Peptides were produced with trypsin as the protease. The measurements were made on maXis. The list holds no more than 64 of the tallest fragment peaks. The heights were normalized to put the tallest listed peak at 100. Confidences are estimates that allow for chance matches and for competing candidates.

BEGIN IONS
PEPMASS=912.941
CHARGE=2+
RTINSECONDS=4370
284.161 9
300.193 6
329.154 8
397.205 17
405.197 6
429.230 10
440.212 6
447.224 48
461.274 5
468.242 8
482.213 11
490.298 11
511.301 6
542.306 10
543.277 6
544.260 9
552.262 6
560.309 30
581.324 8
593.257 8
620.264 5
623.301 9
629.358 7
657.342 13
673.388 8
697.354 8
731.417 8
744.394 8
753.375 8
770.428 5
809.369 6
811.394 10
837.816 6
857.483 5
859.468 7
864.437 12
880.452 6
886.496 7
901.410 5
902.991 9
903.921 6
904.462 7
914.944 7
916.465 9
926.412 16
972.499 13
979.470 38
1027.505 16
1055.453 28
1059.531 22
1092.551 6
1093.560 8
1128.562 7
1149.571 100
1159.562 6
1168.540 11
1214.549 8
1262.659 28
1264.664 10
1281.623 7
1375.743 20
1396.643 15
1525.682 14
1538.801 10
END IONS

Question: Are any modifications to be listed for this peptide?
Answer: No modification to report.

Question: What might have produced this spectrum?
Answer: {"SLVEDLLEDSTAFEEK": "firm, 99%"}

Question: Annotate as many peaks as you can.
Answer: 405.20 is y3 +EEK; 552.26 is y4 +F; 623.30 is y5 +A; 811.39 is y7 +ST; 926.41 is y8 +D; 1055.45 is y9 +E; 1168.54 is y10 +L; 1281.62 is y11 +L; 1396.64 is y12 +D; 1525.68 is y13 +E; 300.19 is b3 +SLV; 429.23 is b4 +E; 544.26 is b5 +D; 657.34 is b6 +L; 770.43 is b7 +L; 903.92 is p-H2O++

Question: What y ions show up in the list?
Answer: y3, y4, y5, y7, y8, y9, y10, y11, y12 and y13.

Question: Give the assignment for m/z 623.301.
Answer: Peak m/z 623.301 -> y5: the last 5 residues (AFEEK), charge 1+.